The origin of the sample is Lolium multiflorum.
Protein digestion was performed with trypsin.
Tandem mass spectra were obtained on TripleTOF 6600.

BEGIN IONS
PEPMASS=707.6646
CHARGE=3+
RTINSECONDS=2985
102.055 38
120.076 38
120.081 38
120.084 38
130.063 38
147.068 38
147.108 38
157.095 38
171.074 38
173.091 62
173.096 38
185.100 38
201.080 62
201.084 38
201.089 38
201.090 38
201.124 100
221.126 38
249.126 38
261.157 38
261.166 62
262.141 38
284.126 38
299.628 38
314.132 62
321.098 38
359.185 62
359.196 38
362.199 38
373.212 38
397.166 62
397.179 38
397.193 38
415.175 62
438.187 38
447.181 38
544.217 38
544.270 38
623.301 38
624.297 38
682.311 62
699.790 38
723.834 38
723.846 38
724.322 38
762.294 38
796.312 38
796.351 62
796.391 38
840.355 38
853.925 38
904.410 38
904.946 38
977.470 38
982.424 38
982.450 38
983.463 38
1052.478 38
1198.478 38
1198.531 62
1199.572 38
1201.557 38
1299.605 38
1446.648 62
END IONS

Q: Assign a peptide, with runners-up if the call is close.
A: [Acetyl]-AAETFLFTSESVNEGHPDK
Match probability: 99%

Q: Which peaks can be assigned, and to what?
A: 102.055 imm E, 120.081 imm F, 147.108 y1, 157.095 a2, 262.141 y2, 314.132 b3, 359.196 y3, 397.166 b4-H2O, 415.175 b4, 682.311 y6, 723.834 y13++, 796.351 y7, 853.925 y15++, 904.410 y16++, 982.450 y9, 983.463 y9 isotope, 1198.531 y11, 1299.605 y12, 1446.648 y13